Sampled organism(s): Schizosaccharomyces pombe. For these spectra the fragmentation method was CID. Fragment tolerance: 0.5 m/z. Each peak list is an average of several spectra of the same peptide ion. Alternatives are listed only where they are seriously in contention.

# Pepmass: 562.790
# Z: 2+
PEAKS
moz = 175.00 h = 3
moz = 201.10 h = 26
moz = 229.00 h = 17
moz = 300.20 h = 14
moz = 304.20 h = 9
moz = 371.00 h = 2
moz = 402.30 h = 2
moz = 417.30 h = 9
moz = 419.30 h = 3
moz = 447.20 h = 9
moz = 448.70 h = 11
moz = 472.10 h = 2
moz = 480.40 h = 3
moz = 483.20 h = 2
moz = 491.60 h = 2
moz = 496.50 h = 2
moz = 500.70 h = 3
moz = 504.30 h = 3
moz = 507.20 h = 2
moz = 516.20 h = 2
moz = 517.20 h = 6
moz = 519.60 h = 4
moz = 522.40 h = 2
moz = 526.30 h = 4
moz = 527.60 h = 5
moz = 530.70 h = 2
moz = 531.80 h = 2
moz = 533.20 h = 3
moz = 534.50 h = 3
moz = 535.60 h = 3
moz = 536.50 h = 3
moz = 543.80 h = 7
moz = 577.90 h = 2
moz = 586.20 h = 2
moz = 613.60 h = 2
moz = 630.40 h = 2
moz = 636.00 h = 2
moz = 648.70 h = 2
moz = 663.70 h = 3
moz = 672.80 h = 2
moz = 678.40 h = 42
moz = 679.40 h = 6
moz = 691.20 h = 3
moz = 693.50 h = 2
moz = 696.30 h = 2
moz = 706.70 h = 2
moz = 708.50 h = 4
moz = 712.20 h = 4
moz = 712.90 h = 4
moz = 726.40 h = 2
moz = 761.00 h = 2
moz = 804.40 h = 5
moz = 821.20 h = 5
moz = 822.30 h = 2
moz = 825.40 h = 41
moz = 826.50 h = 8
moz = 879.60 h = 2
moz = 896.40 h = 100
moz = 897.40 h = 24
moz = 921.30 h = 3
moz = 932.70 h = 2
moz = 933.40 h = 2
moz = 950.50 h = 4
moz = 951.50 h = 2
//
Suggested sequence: DIAFNFLER
How sure: almost certain, 99%
Close rivals: none close
PTMs: none
Elemental formula: C52H77N13O15
Monoisotopic mass: 1123.5662 Da
Matched intensity: 72%
Backbone bonds with an ion: 6 of 8
Protein's organism: Schizosaccharomyces pombe
Peak annotations:
mz,ion
896.40,y7
678.40,y5
825.40,y6
201.10,a2
897.40,y7 iso1
229.00,b2
300.20,b3
448.70,y7++
304.20,y2
417.30,y3
447.20,b4
826.50,y6 iso1
679.40,y5 iso1
804.40,b7-NH3
950.50,b8
708.50,b6
933.40,b8-NH3
951.50,b8 iso1